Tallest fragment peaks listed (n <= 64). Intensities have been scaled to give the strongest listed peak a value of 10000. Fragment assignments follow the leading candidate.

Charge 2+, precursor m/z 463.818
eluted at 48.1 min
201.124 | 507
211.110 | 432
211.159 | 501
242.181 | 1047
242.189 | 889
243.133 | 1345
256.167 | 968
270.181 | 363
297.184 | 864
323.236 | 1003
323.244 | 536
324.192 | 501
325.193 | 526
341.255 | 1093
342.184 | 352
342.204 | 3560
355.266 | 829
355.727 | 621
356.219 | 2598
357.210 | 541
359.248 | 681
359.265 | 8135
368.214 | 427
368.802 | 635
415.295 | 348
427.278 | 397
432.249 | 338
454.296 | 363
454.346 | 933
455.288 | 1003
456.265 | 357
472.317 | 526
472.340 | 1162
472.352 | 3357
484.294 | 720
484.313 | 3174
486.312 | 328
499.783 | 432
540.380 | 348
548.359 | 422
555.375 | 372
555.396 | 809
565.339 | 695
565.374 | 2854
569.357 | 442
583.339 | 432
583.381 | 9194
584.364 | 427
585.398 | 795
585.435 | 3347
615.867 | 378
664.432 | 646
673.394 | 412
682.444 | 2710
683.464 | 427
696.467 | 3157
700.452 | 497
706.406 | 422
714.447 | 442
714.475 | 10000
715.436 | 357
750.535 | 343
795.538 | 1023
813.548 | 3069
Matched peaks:
ion	m/z
y(3)	359.265
y(4)	472.352
y(5)	585.435
y(6)	714.475
y(7)	813.548
b(3)	342.204
b(4)	455.288
b(6)	696.467
b(7)	795.538
y(3)-H2O	341.255
b(3)-H2O	324.192
int(IK)	242.189
int(EI)	243.133
int(EII)	356.219
int(EIIK)	484.313
Peptide: LVEIIKVL
Est. probability: 0.99
Could also be: none
Calculated monoisotopic mass: 925.6212 Da
Intensity explained: 54%
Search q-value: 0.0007
Specificity: one end was not made by the enzyme
Residues the ladder does not order: none

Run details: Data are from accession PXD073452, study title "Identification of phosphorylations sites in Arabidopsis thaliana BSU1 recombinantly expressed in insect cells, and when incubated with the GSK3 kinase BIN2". Sample source (organism): Arabidopsis thaliana. Digested with chymotrypsin.